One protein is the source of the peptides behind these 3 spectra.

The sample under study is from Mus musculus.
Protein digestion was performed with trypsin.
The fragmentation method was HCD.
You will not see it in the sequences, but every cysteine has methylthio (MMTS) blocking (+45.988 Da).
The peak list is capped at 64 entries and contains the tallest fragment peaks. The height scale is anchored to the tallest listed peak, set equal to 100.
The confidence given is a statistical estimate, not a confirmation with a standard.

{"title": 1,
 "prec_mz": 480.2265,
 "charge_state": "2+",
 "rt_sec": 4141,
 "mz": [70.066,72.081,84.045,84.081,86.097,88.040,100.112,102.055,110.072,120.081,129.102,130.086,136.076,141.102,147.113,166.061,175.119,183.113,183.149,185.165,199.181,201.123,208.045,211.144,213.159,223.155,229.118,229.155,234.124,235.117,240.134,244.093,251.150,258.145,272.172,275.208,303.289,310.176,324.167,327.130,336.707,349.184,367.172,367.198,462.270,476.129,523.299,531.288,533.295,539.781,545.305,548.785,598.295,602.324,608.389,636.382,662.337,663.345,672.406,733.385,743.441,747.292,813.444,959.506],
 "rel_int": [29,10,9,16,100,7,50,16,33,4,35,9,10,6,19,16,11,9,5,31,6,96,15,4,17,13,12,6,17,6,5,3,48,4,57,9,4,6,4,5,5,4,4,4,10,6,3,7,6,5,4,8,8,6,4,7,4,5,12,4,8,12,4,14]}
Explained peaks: y1+ 175.119 | y2+ 272.172 | y5+ 598.295 | y6+ 747.292 | b2+ 213.159 | a2+ 185.165 | internal PND 327.130 | internal CPND 476.129 | imm. P 70.066 | imm. V 72.081 | imm. L/I 86.097 | imm. D 88.040
Proposed sequence: IVCPNDPR (90%)
Likely also present: DLLHPSLEEEKK (3+, m/z 479.92): y1+ 147.113 | b2+ 229.118 | y2+ 275.208 | y4+ 533.295 | y5+ 662.337 | b6+ 663.345 | y8+ 959.506

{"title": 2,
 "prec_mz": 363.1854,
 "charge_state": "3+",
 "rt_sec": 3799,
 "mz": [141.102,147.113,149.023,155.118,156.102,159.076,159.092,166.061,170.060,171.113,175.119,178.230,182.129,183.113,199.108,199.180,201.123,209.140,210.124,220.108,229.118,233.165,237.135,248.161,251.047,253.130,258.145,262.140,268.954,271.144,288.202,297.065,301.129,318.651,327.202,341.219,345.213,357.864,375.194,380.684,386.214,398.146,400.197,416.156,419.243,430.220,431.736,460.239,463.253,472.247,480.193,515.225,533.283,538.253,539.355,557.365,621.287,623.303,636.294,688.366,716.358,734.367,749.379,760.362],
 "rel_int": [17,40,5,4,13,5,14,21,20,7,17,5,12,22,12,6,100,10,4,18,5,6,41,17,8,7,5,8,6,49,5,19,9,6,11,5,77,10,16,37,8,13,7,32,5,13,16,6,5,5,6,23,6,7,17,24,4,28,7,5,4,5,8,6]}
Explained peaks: y1+ 147.113 | y2+ 248.161 | y3+ 345.213 | y4+ 460.239 | y5+ 623.303 | y6+ 760.362 | y6++ 380.684 | y7++ 430.220 | b2+ 229.118 | y3-H2O+ 327.202 | a2+ 201.123 | internal VHY 400.197 | internal HYD 416.156 | internal VHYD 515.225
Proposed sequence: DIVHYDPTK (99%)
Likely also present: QVLIRPCSK (3+, m/z 363.87): b3+ 341.219 | y4+ 480.193 | y5+ 636.294 | y6+ 749.379

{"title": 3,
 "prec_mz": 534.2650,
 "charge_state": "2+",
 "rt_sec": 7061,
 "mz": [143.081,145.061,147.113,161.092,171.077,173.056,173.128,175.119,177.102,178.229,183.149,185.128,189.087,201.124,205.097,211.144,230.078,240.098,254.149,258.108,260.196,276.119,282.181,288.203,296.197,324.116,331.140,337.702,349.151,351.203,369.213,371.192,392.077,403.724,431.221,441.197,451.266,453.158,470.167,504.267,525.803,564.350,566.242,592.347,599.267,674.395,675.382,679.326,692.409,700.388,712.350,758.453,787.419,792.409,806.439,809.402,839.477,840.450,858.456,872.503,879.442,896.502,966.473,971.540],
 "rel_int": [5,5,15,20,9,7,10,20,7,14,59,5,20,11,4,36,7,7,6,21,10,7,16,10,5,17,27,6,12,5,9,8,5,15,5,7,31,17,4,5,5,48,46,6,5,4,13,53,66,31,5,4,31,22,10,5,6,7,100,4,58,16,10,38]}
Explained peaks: y1+ 175.119 | y2+ 324.116 | y3+ 453.158 | y4+ 566.242 | y5+ 679.326 | y6+ 792.409 | y7+ 879.442 | y8+ 966.473 | b2+ 189.087 | b3+ 276.119 | y7-H2O++ 431.221 | b2-H2O+ 171.077 | b3-H2O+ 258.108 | b4-H2O+ 371.192 | a2+ 161.092
Proposed sequence: TSSLLLECR (99%)

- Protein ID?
  Nucleolar protein 8 (Nol8, Q3UHX0).

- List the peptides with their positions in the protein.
  DIVHYDPTK (924-932), IVCPNDPR (1052-1059), TSSLLLECR (1126-1134).

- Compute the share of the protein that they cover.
  The sequence coverage is 26 of 1147 residues, equal to 2%.